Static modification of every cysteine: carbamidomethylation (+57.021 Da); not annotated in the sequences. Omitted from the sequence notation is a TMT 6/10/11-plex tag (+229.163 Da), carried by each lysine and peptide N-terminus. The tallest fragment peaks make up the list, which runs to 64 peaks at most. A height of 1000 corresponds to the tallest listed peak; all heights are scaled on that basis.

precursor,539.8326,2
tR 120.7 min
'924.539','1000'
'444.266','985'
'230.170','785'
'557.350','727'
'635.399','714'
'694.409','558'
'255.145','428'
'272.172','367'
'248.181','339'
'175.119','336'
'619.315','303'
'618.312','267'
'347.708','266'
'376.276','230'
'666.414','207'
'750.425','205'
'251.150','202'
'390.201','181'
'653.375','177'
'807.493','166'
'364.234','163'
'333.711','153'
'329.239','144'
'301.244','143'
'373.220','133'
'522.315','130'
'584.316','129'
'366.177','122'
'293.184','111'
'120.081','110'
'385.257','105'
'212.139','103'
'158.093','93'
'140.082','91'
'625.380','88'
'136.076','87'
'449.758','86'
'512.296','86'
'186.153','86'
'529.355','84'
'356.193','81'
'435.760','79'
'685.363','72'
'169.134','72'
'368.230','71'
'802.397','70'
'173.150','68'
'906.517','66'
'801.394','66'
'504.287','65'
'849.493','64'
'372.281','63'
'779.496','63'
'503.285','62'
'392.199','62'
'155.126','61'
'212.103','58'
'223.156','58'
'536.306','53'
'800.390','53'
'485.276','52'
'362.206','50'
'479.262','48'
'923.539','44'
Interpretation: VDLHLPR - confident, 99%
Chemical formula: C46[13C]4H84N13[15N]O12 | Cleavages seen: 6 of 6 | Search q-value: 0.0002 | Observed mass: 1077.651 Da | Residues the ladder does not order: none
Fragment ions: 158.093 [y1-NH3], 175.119 [y1], 223.156 [int LH-CO], 230.170 [whole tag], 251.150 [int LH], 255.145 [y2-NH3], 272.172 [y2], 301.244 [a1], 329.239 [b1], 347.708 [b4++], 364.234 [int LHL], 366.177 [int DLH], 368.230 [y3-NH3], 385.257 [y3], 444.266 [b2], 479.262 [int DLHL], 522.315 [y4], 529.355 [a3], 557.350 [b3], 635.399 [y5], 666.414 [a4], 694.409 [b4], 750.425 [y6], 779.496 [a5], 807.493 [b5]
Probably mixed in: CLDPVDTPNPTR [z=3] - 373.220 [y3], 503.285 [b2], 584.316 [y5], 618.312 [b3], 685.363 [y6], 800.390 [y7]

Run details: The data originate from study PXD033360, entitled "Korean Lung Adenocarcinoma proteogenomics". This one is from Homo sapiens. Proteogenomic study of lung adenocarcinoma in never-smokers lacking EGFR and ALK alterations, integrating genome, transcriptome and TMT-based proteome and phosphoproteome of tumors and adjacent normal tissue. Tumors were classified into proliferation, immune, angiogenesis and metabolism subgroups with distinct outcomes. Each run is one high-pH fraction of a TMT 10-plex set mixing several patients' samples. Sample details: material: lung tissue; clinical group: never-smoker lung adenocarcinoma without EGFR or ALK alteration; extract: tryptic peptides, high-pH reversed-phase fraction, global proteome; fraction: 24. Proteins were subjected to digestion with trypsin. The measurements used Q Exactive as the mass spectrometer and HCD for fragmentation.